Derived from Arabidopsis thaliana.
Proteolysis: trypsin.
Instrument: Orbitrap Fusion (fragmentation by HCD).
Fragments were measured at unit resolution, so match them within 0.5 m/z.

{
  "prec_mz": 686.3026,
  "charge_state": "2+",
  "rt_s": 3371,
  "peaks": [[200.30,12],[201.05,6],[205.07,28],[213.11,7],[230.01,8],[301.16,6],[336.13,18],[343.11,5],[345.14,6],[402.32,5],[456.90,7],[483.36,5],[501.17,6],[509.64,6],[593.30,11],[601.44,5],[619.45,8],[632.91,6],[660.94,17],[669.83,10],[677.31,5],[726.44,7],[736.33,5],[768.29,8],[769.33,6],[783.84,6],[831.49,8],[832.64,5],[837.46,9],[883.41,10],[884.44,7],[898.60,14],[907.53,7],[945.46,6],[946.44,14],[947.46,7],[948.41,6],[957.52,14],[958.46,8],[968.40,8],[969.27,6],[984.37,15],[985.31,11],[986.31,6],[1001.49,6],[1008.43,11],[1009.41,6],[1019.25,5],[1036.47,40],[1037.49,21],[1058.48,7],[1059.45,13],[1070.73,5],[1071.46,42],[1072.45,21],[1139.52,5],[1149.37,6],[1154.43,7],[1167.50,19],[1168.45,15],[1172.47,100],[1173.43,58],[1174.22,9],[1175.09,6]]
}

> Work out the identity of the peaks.
* 1172.47 = y9
* 1173.43 = y9 M+1
* 1071.46 = y8
* 1036.47 = b9
* 205.07 = y1
* 1072.45 = y8 M+1
* 1037.49 = b9 M+1
* 1167.50 = b10
* 336.13 = y2
* 984.37 = y7
* 1168.45 = b10 M+1
* 985.31 = y7 M+1
* 1008.43 = a9
* 883.41 = y6
* 768.29 = y5
* 1154.43 = y9-H2O
* 884.44 = y6 M+1
* 907.53 = b8
* 301.16 = b3
* 677.31 = prec-H2O^2+
* 1139.52 = a10

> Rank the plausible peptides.
1. AQTSTDRFEMW, 99%

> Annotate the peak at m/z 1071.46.
m/z 1071.46 = y8; the last 8 residues (STDRFEMW), charge 1+.

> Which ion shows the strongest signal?
Peak at m/z 1172.47, assigned y9: the last 9 residues (TSTDRFEMW), charge 1+.

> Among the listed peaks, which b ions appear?
b3, b8, b9 and b10.